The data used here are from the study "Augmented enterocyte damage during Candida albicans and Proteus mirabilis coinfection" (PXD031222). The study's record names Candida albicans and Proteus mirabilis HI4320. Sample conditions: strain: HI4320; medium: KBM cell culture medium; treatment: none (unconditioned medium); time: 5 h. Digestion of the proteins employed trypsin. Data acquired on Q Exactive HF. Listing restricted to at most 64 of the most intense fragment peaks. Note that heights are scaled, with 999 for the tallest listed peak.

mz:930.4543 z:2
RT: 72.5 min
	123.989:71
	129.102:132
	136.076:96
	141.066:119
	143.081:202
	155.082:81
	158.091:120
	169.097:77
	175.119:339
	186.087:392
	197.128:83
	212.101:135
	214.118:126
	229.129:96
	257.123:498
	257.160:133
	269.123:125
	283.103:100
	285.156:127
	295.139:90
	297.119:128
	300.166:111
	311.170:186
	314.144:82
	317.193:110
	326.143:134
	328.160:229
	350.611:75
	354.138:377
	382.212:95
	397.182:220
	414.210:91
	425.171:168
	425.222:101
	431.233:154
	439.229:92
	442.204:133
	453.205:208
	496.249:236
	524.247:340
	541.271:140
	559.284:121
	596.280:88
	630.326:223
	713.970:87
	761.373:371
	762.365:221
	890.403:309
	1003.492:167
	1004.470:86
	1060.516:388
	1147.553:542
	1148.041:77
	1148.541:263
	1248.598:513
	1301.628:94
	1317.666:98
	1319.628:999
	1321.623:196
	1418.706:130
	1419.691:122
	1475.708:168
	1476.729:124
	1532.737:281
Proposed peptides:
1. AANAGGVATSGLEMAQNAAR - 0.99
PTMs: none
Formula: C74H126N26O28S
Monoisotopic mass: 1858.8956 Da
Mass error: -0.8 ppm
Share of listed intensity explained: 64%
Bonds covered: 17 of 19
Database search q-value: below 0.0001
Order not fixed by the main ion series: none
Ion assignments:
	123.989:71 (unknown)
	129.102:132 (unknown)
	136.076:96 (unknown)
	141.066:119 (unknown)
	143.081:202 (b2)
	155.082:81 (unknown)
	158.091:120 (y1-NH3)
	169.097:77 (unknown)
	175.119:339 (y1)
	186.087:392 (internal AN)
	197.128:83 (unknown)
	212.101:135 (unknown)
	214.118:126 (internal GGV)
	229.129:96 (a3)
	257.123:498 (b3)
	257.160:133 (unknown)
	269.123:125 (unknown)
	283.103:100 (unknown)
	285.156:127 (internal AGGV)
	295.139:90 (unknown)
	297.119:128 (unknown)
	300.166:111 (y3-NH3)
	311.170:186 (unknown)
	314.144:82 (internal AQN)
	317.193:110 (y3)
	326.143:134 (unknown)
	328.160:229 (b4)
	350.611:75 (unknown)
	354.138:377 (unknown)
	382.212:95 (unknown)
	397.182:220 (unknown)
	414.210:91 (y4-NH3)
	425.171:168 (b6-NH3)
	425.222:101 (unknown)
	431.233:154 (y4)
	439.229:92 (unknown)
	442.204:133 (b6)
	453.205:208 (unknown)
	496.249:236 (unknown)
	524.247:340 (b7-NH3)
	541.271:140 (b7)
	559.284:121 (y5)
	596.280:88 (unknown)
	630.326:223 (y6)
	713.970:87 (unknown)
	761.373:371 (y7)
	762.365:221 (unknown)
	890.403:309 (y8)
	1003.492:167 (y9)
	1004.470:86 (unknown)
	1060.516:388 (y10)
	1147.553:542 (y11)
	1148.041:77 (unknown)
	1148.541:263 (unknown)
	1248.598:513 (y12)
	1301.628:94 (b15)
	1317.666:98 (unknown)
	1319.628:999 (y13)
	1321.623:196 (unknown)
	1418.706:130 (y14)
	1419.691:122 (unknown)
	1475.708:168 (y15)
	1476.729:124 (unknown)
	1532.737:281 (y16)